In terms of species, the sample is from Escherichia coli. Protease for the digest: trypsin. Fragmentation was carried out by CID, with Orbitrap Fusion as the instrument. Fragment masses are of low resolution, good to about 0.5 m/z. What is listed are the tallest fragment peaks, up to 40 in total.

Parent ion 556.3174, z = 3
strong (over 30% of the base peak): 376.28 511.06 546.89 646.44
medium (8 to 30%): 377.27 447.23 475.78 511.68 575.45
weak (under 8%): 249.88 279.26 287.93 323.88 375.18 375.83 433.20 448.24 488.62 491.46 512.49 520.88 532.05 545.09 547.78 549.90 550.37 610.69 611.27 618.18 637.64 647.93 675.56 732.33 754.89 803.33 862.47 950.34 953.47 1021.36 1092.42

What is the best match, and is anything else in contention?
[TMT6plex]-AEMELFAAQAK[TMT6plex] 0.99

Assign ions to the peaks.
376.28 y1, 377.27 y1 iso1, 447.23 y2, 448.24 y2 iso1, 475.78 b6^2, 511.06 b7^2, 546.89 b8^2, 550.37 parent-H2O^3, 575.45 y3, 646.44 y4 or b10^2, 803.33 b5, 950.34 b6, 1021.36 b7, 1092.42 b8

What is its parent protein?
NAD(P) transhydrogenase subunit alpha (pntA, P07001), residues 237 to 247.